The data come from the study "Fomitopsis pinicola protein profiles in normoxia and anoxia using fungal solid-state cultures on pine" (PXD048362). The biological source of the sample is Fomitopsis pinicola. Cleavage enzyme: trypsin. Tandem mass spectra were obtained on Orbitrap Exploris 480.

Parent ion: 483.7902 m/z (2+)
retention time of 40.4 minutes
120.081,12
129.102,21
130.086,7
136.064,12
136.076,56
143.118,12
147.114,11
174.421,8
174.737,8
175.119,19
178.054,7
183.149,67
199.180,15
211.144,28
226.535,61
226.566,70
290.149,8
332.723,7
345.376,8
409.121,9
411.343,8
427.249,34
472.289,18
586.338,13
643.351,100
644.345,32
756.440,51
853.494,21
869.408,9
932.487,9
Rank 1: LPIGNPSLR [almost certain]
Formula: C43H75N13O12
Intensity explained: 47%
Bond coverage: 6 of 8
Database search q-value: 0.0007
Source protein: J domain-containing protein (FOMPIDRAFT_1163660, S8E3M0)
Residues: 321-329
Measured neutral mass: 965.566 Da
Order taken from the database: P6-L8
Fragment assignments: y1 = 175.12, y4 = 472.29, y5 = 586.34, y6 = 643.35, y7 = 756.44, y8 = 853.49, y8(2+) = 427.25, b2 = 211.14, a2 = 183.15